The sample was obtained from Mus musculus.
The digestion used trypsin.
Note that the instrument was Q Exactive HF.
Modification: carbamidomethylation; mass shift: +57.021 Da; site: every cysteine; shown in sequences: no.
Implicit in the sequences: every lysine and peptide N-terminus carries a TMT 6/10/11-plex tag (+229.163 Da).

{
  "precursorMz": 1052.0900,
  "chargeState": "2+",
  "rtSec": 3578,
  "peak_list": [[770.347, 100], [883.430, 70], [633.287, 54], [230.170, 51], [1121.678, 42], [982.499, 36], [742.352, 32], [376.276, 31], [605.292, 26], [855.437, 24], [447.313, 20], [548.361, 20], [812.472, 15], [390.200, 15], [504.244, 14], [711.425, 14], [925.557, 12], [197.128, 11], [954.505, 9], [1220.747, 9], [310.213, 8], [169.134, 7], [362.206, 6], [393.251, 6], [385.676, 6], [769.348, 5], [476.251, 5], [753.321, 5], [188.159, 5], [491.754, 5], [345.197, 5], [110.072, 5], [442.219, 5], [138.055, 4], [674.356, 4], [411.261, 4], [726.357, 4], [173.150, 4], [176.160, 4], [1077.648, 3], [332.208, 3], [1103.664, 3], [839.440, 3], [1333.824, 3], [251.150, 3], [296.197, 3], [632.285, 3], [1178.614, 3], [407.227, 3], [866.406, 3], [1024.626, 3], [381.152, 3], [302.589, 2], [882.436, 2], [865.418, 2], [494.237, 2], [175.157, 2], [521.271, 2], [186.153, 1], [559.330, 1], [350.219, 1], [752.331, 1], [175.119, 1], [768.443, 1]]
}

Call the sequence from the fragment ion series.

The precursor ion at m/z 1052.0900 carries charge 2+, so its neutral mass is 2102.165 Da.

From the C-terminus, the y series, with water plus one proton (19.018) as its origin:
y1 376.276: +357.258 = K(+229.16)
y2 447.313: +71.037 = A
y3 548.361: +101.048 = T
y4 711.425: +163.064 = Y
y5 812.472: +101.047 = T
y6 925.557: +113.085 = L/I
y7 1024.626: +99.069 = V
y8 1121.678: +97.052 = P
y9 1220.747: +99.069 = V
y10 1333.824: +113.077 = L/I
From the final y ion to the full peptide (MH+): 769.35 = a stretch of undetermined residues

The b ions, taken from the N-terminus, build up from a proton (1.007):
b1 390.200: +389.193 = C(+57.02) with the terminal +229.16
b2 504.244: +114.044 = N
b3 633.287: +129.043 = E
b4 770.347: +137.060 = H
b5 883.430: +113.083 = L/I
b6 982.499: +99.069 = V
b8 1178.614: +196.115 = possibly P + V

This spectrum was matched to CNEHLVPVLTYTAK, which has a computed mass of 2102.160 Da. Telling L from I takes more than these masses.

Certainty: 99%
Assigned peaks:
b4: 770.347
b5: 883.430
b3: 633.287
cleaved tag: 230.170
y8: 1121.678
b6: 982.499
a4: 742.352
y1: 376.276
a3: 605.292
a5: 855.437
y2: 447.313
y3: 548.361
y5: 812.472
b1: 390.200
b2: 504.244
y4: 711.425
y6: 925.557
internal-VP: 197.128
a6: 954.505
y9: 1220.747
internal-LVP: 310.213
internal-VP-CO: 169.134
a1: 362.206
a2: 476.251
b4-NH3: 753.321
imm(H): 110.072
internal-PVLT: 411.261
y8-H2O: 1103.664
y10: 1333.824
internal-HL: 251.150
internal-VPV: 296.197
b8: 1178.614
b5-NH3: 866.406
y7: 1024.626
internal-NEH: 381.152
b5-H2O: 865.418
internal-NEHL: 494.237
internal-HLV: 350.219
b4-H2O: 752.331